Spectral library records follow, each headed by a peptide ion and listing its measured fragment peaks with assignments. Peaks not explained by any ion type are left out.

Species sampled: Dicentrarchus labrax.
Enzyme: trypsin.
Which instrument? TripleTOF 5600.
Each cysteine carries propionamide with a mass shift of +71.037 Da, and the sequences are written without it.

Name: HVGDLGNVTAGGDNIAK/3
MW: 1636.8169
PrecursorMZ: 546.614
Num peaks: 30
110.070 3 imm. H
129.104 4 y1-H2O
147.113 2 y1
209.139 4 a2
237.136 7 b2
290.149 2 b6^2+
347.166 3 b7^2+
396.703 7 b8^2+
409.183 4 b4
438.223 14 b9-H2O^2+
445.276 8 y4
447.226 16 b9^2+
473.741 12 b10-H2O^2+
522.269 9 b5
540.613 8 precursor-H2O^3+
560.305 3 y5
579.291 11 b6
617.321 11 y6
674.346 100 y7
676.310 4 b7-NH3
693.333 91 b7
745.385 54 y8
792.399 28 b8
828.429 3 y9-H2O
846.431 72 y9
875.433 9 b9-H2O
876.418 3 b9-NH3
893.450 6 b9
927.482 2 y10-H2O
945.499 4 y10
Certainty: 0.99

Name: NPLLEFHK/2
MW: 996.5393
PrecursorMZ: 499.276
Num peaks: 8
308.164 23 b3-NH3
325.188 47 b3
442.254 76 y7^2+
560.290 92 y4
673.374 100 y5
786.450 53 y6
851.456 30 b7
883.518 30 y7
Certainty: 0.95

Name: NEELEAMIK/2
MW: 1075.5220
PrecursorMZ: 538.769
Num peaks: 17
102.054 5 imm. E
147.114 8 y1
216.099 19 a2
226.083 14 b2-H2O
227.066 10 b2-NH3
244.090 46 b2
260.196 21 y2
356.105 12 b3-NH3
373.137 25 b3
391.244 19 y3
462.272 29 y4
591.311 45 y5
704.401 62 y6
815.433 22 y7-H2O
833.443 100 y7
944.473 5 y8-H2O
962.494 14 y8
Certainty: 0.99

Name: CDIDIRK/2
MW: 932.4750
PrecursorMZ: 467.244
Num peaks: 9
129.102 13 y1-H2O
147.060 9 a1
147.114 12 y1
290.082 49 b2
416.294 100 y3
518.186 15 b4
531.332 81 y4
644.408 71 y5
759.426 11 y6
Certainty: 0.95